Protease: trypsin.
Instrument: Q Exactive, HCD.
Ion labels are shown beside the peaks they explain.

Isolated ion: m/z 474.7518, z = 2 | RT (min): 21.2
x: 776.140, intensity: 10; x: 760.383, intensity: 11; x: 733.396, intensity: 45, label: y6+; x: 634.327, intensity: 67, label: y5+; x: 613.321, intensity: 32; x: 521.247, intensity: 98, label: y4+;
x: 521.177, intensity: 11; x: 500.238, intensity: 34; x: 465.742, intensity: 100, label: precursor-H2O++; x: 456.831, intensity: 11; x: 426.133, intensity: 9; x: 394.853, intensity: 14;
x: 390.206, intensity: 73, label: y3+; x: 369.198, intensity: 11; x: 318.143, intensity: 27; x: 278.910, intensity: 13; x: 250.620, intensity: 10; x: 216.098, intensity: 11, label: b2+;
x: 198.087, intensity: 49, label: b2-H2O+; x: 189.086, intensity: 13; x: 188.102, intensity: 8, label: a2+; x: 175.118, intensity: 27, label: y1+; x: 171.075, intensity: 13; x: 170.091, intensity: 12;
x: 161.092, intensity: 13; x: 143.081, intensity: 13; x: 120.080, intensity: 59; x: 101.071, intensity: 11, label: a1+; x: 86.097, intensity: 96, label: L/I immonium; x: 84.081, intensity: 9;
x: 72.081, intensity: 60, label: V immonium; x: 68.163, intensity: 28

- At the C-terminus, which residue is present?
  R (arginine).

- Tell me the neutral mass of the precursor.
  The m/z less the proton mass (1.00728), all multiplied by 2, is 947.489 Da.

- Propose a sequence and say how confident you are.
  QSVLMTNR (confident)

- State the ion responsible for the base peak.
  That's precursor-H2O++ at m/z 465.742, in other words the whole peptide after loss of water.

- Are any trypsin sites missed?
  None present.

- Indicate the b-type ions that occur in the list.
  b2.